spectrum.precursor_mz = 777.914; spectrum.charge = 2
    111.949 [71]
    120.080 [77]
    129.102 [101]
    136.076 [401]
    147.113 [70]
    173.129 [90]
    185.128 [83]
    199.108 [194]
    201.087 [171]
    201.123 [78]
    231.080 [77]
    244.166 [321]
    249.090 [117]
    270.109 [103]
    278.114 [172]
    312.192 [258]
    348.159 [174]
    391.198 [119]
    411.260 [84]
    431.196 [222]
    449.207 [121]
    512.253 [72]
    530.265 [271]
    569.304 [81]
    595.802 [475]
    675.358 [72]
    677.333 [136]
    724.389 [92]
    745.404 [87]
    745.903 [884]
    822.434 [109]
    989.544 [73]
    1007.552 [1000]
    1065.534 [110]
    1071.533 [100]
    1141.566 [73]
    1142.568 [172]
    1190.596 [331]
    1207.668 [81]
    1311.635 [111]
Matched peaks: y1 +K 147.113; y5 569.304; y9 1007.552; y11 +TV 1207.668; b2 +TV 201.123; b3 +M[Oxidation] 348.159; b4 +T 449.207; y1-H2O 129.102; y9-H2O 989.544; b4-H2O 431.196; b5-H2O 530.265; a2 173.129; internal TVPI 411.260
Top candidate: TVM[Oxidation]TVPIIDGIDHK, highly likely
Modified residues: oxidation on M3; Formula: C68H115N17O22S; Share of listed intensity explained: 33%; Cleavages seen: 6 of 13; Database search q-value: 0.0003; Protein: N-acetylgalactosaminyltransferase 7 (Pgant7, Q8MV48); Measured neutral mass: 1553.813 Da; Order not fixed by the main ion series: T1-V2, P6-D9, G10-H13

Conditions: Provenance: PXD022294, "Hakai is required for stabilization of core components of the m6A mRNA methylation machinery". Sample: Drosophila melanogaster. The sample: strain: S2R+; material: cells; silac mix: Hakai knockdown (heavy) vs lacZ control knockdown (light), forward. Protease: trypsin. Instrument: Q Exactive Plus, HCD.